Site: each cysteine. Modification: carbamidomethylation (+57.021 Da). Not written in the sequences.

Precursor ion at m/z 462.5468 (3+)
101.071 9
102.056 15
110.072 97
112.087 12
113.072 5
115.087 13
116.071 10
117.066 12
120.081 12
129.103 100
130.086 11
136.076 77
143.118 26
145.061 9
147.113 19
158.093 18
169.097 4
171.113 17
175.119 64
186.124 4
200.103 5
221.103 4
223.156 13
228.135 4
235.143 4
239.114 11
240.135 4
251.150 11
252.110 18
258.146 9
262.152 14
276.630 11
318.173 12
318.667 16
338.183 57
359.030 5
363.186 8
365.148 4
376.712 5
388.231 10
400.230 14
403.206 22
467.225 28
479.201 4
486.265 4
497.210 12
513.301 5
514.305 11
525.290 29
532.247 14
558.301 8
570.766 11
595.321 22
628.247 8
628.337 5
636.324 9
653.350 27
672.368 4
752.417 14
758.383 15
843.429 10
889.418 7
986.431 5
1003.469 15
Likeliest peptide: SGTHNMYKEYR
Estimated probability: 99%
PTMs: none; Formula: C59H88N18O19S; Monoisotopic mass: 1384.6194 Da; Mass error: -0.6 ppm; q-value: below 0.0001; Protein match: 60S ribosomal protein L20 (NCU08389, V5IQT8); Position in protein: 85-95; Species: Neurospora crassa; Order not shown by the fragments: S1-G2
Fragment ions:
101.071 9 ?
102.056 15 E immonium
110.072 97 H immonium
112.087 12 R-NH3 immonium
113.072 5 ?
115.087 13 ?
116.071 10 ?
117.066 12 a2
120.081 12 ?
129.103 100 ?
130.086 11 ?
136.076 77 Y immonium
143.118 26 ?
145.061 9 b2
147.113 19 ?
158.093 18 y1-NH3
169.097 4 ?
171.113 17 ?
175.119 64 y1
186.124 4 ?
200.103 5 ?
221.103 4 internal TH-H2O
223.156 13 ?
228.135 4 ?
235.143 4 ?
239.114 11 internal TH
240.135 4 internal KE-H2O
251.150 11 ?
252.110 18 internal HN
258.146 9 internal KE
262.152 14 ?
276.630 11 ?
318.173 12 ?
318.667 16 ?
338.183 57 y2
359.030 5 ?
363.186 8 ?
365.148 4 ?
376.712 5 ?
388.231 10 ?
400.230 14 ?
403.206 22 ?
467.225 28 y3
479.201 4 b5-H2O
486.265 4 ?
497.210 12 b5
513.301 5 ?
514.305 11 ?
525.290 29 ?
532.247 14 ?
558.301 8 ?
570.766 11 y8++
595.321 22 y4
628.247 8 b6
628.337 5 ?
636.324 9 ?
653.350 27 ?
672.368 4 ?
752.417 14 ?
758.383 15 y5
843.429 10 ?
889.418 7 y6
986.431 5 y7-NH3
1003.469 15 y7

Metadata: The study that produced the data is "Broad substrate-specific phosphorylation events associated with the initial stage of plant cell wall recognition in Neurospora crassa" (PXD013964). Species sampled: Neurospora crassa. The sample: strain: FGSC 2489; genotype: wild type; medium: Vogel's salts, pre-grown on 2% sucrose; treatment: D-galacturonic acid + L-rhamnose; dose: 1 mM each; time: 2 minute. Proteins were digested with trypsin. Mass spectrometer used: Q Exactive.